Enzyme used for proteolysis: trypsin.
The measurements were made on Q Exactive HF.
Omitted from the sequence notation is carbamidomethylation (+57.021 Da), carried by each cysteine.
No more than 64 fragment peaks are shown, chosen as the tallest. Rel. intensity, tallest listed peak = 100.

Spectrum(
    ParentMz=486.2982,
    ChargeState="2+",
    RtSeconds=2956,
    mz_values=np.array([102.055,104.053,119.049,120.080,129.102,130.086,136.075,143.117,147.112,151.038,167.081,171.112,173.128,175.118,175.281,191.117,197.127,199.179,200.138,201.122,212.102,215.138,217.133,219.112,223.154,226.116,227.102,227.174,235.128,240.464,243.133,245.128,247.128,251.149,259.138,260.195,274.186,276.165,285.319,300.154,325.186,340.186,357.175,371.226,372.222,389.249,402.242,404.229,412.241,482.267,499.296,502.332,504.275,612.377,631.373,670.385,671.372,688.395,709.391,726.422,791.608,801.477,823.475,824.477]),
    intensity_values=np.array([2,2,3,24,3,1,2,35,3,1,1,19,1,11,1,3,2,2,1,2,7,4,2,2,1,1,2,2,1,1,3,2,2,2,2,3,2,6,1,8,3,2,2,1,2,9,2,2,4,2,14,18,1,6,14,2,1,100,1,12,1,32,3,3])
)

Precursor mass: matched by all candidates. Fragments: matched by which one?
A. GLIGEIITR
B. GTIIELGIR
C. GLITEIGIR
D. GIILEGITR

GLIGEIITR, choice A. Count the b and y ions that match: 8 for A, 1 for B, 4 for C and 6 for D.

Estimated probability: 99%
Ion assignments:
175.118  y1
276.165  y2
389.249  y3
502.332  y4
631.373  y5
688.395  y6
801.477  y7
171.112  b2
259.138  y2-NH3
372.222  y3-NH3
670.385  y6-H2O
671.372  y6-NH3
143.117  a2
197.127  internal IT-H2O
199.179  internal LI-CO
215.138  internal IT
227.174  internal LI
243.133  internal EI
300.154  internal IGE
102.055  immonium E